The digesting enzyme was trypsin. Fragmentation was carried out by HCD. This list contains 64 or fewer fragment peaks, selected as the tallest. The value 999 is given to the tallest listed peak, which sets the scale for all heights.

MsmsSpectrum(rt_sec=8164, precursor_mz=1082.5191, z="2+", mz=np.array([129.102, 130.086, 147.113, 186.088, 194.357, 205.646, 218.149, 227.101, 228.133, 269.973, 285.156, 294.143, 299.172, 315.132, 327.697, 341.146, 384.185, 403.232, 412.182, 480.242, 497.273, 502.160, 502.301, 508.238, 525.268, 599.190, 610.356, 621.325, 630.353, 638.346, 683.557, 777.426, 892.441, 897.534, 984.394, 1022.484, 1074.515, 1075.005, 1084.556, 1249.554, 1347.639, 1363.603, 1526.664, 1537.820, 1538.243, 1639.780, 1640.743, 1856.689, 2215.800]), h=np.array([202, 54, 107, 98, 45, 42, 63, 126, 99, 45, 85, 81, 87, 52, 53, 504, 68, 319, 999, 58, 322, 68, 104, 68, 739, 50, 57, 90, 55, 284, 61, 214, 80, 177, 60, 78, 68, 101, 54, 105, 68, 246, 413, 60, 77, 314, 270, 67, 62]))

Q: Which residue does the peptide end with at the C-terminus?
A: Residue: lysine (K).

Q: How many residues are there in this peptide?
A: It contains 19 residues.

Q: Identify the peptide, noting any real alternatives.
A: PENAIIYNNNEDFQVGQAK (firm, 99%)

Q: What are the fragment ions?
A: 129.102 (y1-H2O) | 130.086 (y1-NH3) | 147.113 (y1) | 186.088 (int. NA) | 218.149 (y2) | 227.101 (b2) | 228.133 (int. QV) | 285.156 (int. QVG) | 299.172 (int. NAI) | 315.132 (int. ENA) | 341.146 (b3) | 384.185 (a4) | 403.232 (y4) | 412.182 (b4) | 497.273 (a5) | 502.301 (y5) | 508.238 (b5-NH3) | 525.268 (b5) | 610.356 (a6) | 621.325 (b6-NH3) | 630.353 (y6) | 638.346 (b6) | 777.426 (y7) | 892.441 (y8) | 1363.603 (y12) | 1526.664 (y13) | 1639.780 (y14)

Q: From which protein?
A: Transketolase (TKT, P29401), residues 475 to 493.